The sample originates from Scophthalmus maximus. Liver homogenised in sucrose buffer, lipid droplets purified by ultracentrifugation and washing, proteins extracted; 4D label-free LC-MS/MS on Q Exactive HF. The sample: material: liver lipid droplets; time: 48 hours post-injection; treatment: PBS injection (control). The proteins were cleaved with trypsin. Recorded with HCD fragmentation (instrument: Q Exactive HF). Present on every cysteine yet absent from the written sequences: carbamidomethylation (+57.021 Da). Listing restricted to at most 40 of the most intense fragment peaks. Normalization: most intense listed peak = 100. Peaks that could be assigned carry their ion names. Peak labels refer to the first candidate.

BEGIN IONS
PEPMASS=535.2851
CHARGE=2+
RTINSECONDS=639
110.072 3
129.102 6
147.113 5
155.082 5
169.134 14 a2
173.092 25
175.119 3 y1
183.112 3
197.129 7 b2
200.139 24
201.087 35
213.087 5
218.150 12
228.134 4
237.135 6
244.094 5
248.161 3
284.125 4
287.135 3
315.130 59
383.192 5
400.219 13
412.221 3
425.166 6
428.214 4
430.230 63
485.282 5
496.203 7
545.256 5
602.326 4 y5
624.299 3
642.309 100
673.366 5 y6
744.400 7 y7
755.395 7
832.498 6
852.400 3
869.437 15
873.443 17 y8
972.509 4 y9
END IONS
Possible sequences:
- PVEAAAEINR - highly likely, 90%
Modified residues: none; Chemical formula: C45H76N14O16; Monoisotopic mass: 1068.5564 Da; Precursor mass error: -0.7 ppm; Intensity explained: 12%; Backbone bonds with an ion: 6 of 9; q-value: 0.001; Observed mass: 1068.556 Da; Residues the ladder does not order: A6-N9